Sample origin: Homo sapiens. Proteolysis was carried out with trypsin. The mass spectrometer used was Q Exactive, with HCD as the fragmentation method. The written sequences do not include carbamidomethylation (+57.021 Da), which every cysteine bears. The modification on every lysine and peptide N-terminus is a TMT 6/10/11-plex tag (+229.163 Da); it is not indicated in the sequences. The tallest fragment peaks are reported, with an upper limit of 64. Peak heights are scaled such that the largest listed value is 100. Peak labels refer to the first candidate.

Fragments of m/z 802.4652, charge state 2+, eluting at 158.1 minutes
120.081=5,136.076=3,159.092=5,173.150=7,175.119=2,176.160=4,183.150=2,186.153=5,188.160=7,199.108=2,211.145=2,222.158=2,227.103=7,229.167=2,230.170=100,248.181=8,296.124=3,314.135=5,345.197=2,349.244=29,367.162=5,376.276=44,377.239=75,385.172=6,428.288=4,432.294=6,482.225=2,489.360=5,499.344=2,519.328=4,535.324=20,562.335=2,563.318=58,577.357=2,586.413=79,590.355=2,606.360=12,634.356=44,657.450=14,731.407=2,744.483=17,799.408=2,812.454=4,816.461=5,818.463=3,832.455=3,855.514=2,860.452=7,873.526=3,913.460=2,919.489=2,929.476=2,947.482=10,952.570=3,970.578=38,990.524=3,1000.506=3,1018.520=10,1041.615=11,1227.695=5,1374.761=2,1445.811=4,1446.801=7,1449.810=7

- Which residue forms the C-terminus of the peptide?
  Lysine, symbol K.

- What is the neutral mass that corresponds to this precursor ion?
  Neutral mass = 2 × (m/z − 1.00728) = 1602.916 Da.

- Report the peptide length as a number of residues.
  Length: 10 residues.

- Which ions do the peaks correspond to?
  y1 = 376.276; y2 = 489.360; y3 = 586.413; y4 = 657.450; y5 = 744.483; y6 = 873.526; y7 = 970.578; y8 = 1041.615; y9 = 1227.695; b1 = 377.239; b2 = 563.318; b3 = 634.356; b4 = 731.407; b5 = 860.452; b6 = 947.482; b7 = 1018.520; y6-H2O = 855.514; y7-H2O = 952.570; b6-H2O = 929.476; b7-H2O = 1000.506; a1 = 349.244; a2 = 535.324; a3 = 606.360; a5 = 832.455; a6 = 919.489; a7 = 990.524; internal PL-CO = 183.150; internal PE-CO = 199.108; internal PL = 211.145; internal PE = 227.103; internal PES-H2O = 296.124; internal PES = 314.135; internal APES = 385.172; internal PESAP = 482.225; imm F = 120.081; imm W = 159.092; tag ion = 230.170

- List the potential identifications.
  FWAPESAPLK [99%]

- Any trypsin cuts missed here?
  The peptide contains none.

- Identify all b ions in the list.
  b1, b2, b3, b4, b5, b6 and b7.

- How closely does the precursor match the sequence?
  The calculated m/z equals 802.4661; accordingly, the error equals -1.1 ppm.

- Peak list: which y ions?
  y1, y2, y3, y4, y5, y6, y7, y8 and y9.